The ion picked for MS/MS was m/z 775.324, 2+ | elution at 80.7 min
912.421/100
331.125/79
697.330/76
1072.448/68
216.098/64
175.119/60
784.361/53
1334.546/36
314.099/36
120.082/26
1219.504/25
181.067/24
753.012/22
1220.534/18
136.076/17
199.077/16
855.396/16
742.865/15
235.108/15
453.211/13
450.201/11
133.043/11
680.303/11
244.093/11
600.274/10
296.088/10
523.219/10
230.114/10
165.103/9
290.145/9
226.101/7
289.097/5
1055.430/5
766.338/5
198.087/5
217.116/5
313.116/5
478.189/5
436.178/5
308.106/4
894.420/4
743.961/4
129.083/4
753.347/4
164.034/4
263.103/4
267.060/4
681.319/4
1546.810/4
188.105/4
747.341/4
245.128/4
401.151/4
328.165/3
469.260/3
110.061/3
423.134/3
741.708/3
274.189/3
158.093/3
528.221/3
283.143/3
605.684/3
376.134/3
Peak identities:
- y1, 175.119
- y2, 290.145
- y3, 453.211
- y4, 600.274
- y5, 697.330
- y6, 784.361
- y7, 855.396
- y8, 912.421
- y9, 1072.448
- y10, 1219.504
- y11, 1334.546
- b2, 216.098
- b3, 331.125
- b4, 478.189
- y1-NH3, 158.093
- y3-NH3, 436.178
- y5-NH3, 680.303
- y8-H2O, 894.420
- y9-NH3, 1055.430
- y9-NH3^2, 528.221
- b2-H2O, 198.087
- b3-H2O, 313.116
- b3-NH3, 314.099
- a2, 188.105
- a4, 450.201
- internal DF-CO, 235.108
- internal QD, 244.093
- internal PF, 245.128
- internal DF, 263.103
- internal C[Carbamidomethyl]GA, 289.097
- internal FC[Carbamidomethyl], 308.106
- internal DFC[Carbamidomethyl], 423.134
- internal PFYD, 523.219
- F immonium, 120.082
- C(cam) immonium, 133.043
- Y immonium, 136.076
Sequences that fit:
1. SQDFC[Carbamidomethyl]GASPFYDR, probability 99%
Elemental formula: C67H92N18O23S | Calculated monoisotopic mass: 1548.6303 Da | Matched intensity: 80% | Backbone bonds with an ion: 11 of 12 | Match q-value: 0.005 | Termini: one end was not made by the enzyme

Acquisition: Organism(s): Cercospora armoraciae. Sample details: material: hyphal exudate droplets; medium: potato dextrose agar; time: 20 days growth. Digested with trypsin. Spectra from Orbitrap Fusion Lumos.